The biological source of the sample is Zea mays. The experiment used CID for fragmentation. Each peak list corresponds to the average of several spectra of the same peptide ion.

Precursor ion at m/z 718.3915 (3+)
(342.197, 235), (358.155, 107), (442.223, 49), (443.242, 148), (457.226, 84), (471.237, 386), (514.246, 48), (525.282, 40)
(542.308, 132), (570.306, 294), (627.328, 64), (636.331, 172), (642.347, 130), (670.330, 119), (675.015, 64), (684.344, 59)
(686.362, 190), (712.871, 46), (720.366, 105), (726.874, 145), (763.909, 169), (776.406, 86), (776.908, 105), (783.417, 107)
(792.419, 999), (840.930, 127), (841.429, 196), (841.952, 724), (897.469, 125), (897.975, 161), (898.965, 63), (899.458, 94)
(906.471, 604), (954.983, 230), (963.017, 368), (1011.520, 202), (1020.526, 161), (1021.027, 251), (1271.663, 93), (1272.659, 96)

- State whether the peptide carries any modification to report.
  No.

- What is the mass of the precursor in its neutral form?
  Neutral mass: 2152.153 Da; formula: (m/z − 1.00728) × 3.

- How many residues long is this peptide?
  21 residues in total.

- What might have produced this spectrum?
  LDIEVGGVVPLHTHPAGSELL
Estimated probability: 0.99

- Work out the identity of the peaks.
  - 686.362: y(7)+
- 1271.663: y(12)+
- 636.331: y(12)++
- 763.909: y(15)++
- 792.419: y(16)++
- 841.952: y(17)++
- 906.471: y(18)++
- 963.017: y(19)++
- 642.347: y(19)+++
- 1020.526: y(20)++
- 342.197: b(3)+
- 471.237: b(4)+
- 570.306: b(5)+
- 627.328: b(6)+
- 684.344: b(7)+
- 783.417: b(8)+
- 954.983: b(19)++
- 1011.520: b(20)++
- 443.242: y(4)-H2O+
- 897.469: y(18)-H2O++
- 542.308: a(5)+
- 358.155: internal DIE
- 457.226: internal DIEV
- 897.975: y(18)-H2O++ isotope
- 1021.027: y(20)++ isotope
- 1272.659: y(12)+ isotope